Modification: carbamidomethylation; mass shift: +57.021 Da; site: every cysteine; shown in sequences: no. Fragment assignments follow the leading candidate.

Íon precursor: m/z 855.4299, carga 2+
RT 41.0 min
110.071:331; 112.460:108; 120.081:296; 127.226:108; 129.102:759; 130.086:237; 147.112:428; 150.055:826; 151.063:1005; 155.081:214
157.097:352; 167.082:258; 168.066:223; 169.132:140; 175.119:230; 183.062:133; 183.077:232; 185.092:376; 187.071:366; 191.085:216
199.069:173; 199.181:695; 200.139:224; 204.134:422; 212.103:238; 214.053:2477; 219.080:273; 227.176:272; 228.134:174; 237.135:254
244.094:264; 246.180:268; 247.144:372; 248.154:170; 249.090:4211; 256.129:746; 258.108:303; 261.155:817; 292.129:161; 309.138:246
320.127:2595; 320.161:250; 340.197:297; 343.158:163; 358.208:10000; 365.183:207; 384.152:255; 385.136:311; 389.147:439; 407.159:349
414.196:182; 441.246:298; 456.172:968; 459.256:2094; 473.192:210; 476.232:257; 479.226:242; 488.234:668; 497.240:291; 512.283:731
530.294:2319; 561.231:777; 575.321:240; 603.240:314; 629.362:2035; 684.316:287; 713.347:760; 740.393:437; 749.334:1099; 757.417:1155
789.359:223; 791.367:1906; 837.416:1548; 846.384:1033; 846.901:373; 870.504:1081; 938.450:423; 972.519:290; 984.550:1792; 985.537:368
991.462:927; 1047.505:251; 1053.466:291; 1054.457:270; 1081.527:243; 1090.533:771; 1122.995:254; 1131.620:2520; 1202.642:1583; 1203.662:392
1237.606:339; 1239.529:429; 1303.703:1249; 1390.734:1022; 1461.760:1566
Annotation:
- 120.081: imm(F)
- 129.102: y1-H2O
- 130.086: y1-NH3
- 147.112: y1
- 155.081: int PG
- 185.092: b2-CH4SO
- 191.085: int M(ox)A-CO
- 200.139: int NL-CO
- 204.134: y2
- 212.103: int PGG
- 219.080: int M(ox)A
- 228.134: int NL
- 249.090: b2
- 256.129: b3-CH4SO
- 261.155: y3
- 292.129: a3
- 320.127: b3
- 320.161: int TAF
- 340.197: y4-H2O
- 358.208: y4
- 389.147: b4-H2O
- 407.159: b4
- 441.246: y5-H2O
- 459.256: y5
- 512.283: y6-H2O
- 530.294: y6
- 561.231: b6-H2O
- 629.362: y7
- 740.393: y8-NH3
- 757.417: y8
- 870.504: y9
- 984.550: y10
- 1131.620: y11
- 1202.642: y12
- 1303.703: y13
- 1390.734: y14
- 1461.760: y15
Top candidate: TM(ox)ASTAFNLQVATPGGK 99%
Formula: C73H120N20O25S
Calculated mass: 1708.8454 Da
Error: -0.1 ppm
Intensity explained: 63%
Cleavages seen: 15 of 16
From protein: Glutamine amidotransferase-like class 1 domain-containing protein 1 (GATD1, Q8NB37)
Location: 33-49
Species: Homo sapiens
Observed mass: 1708.845 Da
Order not fixed by the main ion series: T1-M2

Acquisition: The sample material stems from Homo sapiens. Fragmentation was done with HCD.